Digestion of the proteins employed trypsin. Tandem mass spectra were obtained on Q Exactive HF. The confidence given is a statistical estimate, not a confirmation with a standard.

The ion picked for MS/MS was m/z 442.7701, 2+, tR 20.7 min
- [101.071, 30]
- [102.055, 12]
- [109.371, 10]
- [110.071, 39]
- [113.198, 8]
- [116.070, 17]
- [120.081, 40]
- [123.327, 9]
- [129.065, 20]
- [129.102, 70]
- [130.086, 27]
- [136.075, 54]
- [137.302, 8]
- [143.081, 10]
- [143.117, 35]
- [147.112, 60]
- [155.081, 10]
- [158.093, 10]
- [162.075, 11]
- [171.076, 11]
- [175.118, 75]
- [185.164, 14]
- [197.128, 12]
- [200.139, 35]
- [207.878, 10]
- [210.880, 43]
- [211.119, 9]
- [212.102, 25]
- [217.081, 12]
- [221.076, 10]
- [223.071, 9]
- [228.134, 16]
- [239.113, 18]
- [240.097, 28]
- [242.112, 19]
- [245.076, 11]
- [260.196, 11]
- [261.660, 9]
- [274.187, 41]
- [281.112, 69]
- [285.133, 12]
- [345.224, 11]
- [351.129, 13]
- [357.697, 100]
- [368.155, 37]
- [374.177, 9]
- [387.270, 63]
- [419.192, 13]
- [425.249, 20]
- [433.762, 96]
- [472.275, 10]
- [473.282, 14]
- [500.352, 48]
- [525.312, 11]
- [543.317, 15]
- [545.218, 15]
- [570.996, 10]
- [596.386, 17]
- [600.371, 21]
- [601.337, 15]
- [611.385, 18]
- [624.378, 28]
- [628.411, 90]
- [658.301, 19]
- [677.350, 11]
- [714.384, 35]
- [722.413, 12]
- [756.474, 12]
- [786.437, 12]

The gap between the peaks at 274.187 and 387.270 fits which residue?
The observed gap, 113.083, agrees with the residue mass of leucine or isoleucine (L/I), 113.084.

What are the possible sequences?
QQQLLVR (confidence 99%)

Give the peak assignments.
ion	m/z
a1+	101.07
y1-NH3+	158.09
y1+	175.12
b2-H2O+	239.11
b2-NH3+	240.10
y2+	274.19
b3-NH3+	368.16
y3+	387.27
prec-H2O++	433.76
y4+	500.35
y5-NH3+	611.39
y5+	628.41
y6+	756.47

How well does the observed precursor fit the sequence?
Against the calculated m/z of 442.7693, the error is +1.9 ppm.